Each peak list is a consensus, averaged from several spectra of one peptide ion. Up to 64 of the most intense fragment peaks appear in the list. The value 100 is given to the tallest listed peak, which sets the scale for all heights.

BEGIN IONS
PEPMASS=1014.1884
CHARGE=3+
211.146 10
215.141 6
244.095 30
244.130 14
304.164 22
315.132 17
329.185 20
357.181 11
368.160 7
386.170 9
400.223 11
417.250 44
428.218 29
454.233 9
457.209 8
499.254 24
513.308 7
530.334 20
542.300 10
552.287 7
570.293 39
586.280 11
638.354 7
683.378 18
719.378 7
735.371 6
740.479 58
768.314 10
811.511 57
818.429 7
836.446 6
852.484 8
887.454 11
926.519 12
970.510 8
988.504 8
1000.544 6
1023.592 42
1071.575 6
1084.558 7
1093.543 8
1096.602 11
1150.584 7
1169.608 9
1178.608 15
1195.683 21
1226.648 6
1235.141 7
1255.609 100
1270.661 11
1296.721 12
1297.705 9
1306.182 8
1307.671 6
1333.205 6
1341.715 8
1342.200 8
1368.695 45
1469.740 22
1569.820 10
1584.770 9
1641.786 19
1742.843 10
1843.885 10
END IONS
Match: AGDIAAAIGLKDVTTGDTLC(ox)DPDAPIILER [99%]
Modifications: oxidation on C20
Monoisotopic mass: 3039.5434 Da
Bond coverage: 16 of 29
Source protein: Elongation factor G (fusA, P0A6M8)
Location: 379-408
Residues the ladder does not order: A1-D3, G9-D12, T15-D17, T18-D21, P22-D23, P25-I26, E29-R30
Ion assignments: 211.146 -> PI internal, 215.141 -> TL internal, 244.095 -> b3, 244.130 -> KD internal, 304.164 -> y2, 329.185 -> a4, 357.181 -> b4, 400.223 -> y3-NH3, 417.250 -> y3, 428.218 -> b5, 499.254 -> b6, 513.308 -> y4-NH3, 530.334 -> y4, 542.300 -> a7, 552.287 -> b7-H2O, 570.293 -> b7, 683.378 -> b8, 740.479 -> y6, 811.511 -> y7, 1023.592 -> y9, 1096.602 -> b12, 1195.683 -> b13, 1296.721 -> b14, 1297.705 -> b14 isotope, 1569.820 -> b17

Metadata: Organism of origin: Escherichia coli. Fragmentation | HCD.